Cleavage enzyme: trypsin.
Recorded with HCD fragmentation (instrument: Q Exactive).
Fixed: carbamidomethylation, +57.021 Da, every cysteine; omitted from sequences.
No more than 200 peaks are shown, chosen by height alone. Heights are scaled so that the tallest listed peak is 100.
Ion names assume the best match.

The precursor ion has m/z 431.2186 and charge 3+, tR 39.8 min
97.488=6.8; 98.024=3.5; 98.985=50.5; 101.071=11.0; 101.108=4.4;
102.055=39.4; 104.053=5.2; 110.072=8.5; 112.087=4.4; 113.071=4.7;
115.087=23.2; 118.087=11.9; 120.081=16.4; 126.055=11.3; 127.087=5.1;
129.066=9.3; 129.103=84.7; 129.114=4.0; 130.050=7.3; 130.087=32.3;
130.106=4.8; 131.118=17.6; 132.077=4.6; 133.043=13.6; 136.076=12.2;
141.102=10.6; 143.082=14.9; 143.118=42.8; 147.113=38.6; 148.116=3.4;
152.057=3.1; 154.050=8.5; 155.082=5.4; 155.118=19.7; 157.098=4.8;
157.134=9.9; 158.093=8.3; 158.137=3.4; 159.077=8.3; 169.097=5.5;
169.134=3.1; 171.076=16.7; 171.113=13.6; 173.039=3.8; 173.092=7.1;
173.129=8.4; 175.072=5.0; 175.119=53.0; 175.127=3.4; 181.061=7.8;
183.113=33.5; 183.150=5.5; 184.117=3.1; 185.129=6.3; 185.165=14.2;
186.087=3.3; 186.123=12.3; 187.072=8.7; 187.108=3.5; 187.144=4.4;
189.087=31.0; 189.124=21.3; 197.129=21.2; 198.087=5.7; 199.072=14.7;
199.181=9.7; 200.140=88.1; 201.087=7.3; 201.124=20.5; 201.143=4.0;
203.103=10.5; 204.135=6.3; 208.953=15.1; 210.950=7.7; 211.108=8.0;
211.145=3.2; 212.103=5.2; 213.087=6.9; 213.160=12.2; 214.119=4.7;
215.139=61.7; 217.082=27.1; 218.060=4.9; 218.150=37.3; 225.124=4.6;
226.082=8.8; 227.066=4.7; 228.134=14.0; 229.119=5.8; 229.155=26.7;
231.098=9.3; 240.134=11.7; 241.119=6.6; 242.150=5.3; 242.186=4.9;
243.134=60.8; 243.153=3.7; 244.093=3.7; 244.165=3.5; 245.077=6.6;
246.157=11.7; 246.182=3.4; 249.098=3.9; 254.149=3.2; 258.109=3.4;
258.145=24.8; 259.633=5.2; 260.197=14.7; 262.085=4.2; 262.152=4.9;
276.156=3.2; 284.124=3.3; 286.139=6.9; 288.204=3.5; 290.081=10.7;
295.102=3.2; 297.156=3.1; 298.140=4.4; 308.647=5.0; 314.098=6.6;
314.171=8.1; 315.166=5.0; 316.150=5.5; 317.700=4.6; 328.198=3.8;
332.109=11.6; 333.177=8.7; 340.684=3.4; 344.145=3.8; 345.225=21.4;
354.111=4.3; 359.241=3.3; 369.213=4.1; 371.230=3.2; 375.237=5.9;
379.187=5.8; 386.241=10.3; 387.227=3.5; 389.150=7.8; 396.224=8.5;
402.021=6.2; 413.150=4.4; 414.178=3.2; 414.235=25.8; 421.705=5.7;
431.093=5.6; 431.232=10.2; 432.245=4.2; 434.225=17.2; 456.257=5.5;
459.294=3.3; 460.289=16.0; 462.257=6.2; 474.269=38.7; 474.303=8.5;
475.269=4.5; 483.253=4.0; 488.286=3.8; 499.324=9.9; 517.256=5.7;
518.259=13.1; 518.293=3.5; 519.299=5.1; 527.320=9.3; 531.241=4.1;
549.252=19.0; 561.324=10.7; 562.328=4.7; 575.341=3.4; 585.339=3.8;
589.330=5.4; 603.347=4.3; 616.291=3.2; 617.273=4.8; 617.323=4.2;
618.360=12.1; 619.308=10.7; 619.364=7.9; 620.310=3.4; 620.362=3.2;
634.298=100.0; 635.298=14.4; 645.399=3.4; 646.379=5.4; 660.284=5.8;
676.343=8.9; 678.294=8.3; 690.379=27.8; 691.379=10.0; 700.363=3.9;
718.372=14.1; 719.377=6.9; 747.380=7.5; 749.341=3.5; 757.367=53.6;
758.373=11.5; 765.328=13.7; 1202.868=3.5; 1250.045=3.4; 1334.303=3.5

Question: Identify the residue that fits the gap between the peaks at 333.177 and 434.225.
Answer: Taking the difference yields 101.048, in agreement with threonine (T), residue mass 101.048.

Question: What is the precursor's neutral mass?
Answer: Computed: 1290.634 Da. Method: (m/z − 1.00728) × 3.

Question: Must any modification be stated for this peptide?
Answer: The answer is no.

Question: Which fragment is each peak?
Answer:
147.113 → y1
218.150 → y2
333.177 → y3
434.225 → y4
549.252 → y5
678.294 → y6
765.328 → y7
258.145 → b2
315.166 → b3
414.235 → b4
527.320 → b5
129.103 → y1-H2O
130.087 → y1-NH3
200.140 → y2-H2O
201.124 → y2-NH3
316.150 → y3-NH3
531.241 → y5-H2O
660.284 → y6-H2O
240.134 → b2-H2O
241.119 → b2-NH3
297.156 → b3-H2O
298.140 → b3-NH3
396.224 → b4-H2O
101.108 → a1
386.241 → a4
499.324 → a5
102.055 → immonium E
148.116 → y1 isotope
201.143 → y2-H2O isotope

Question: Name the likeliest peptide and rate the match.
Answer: {"KEGVISEDTDAK": "secure"}

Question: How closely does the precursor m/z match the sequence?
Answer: The calculated m/z comes out at 431.2174, for an error of +2.8 ppm.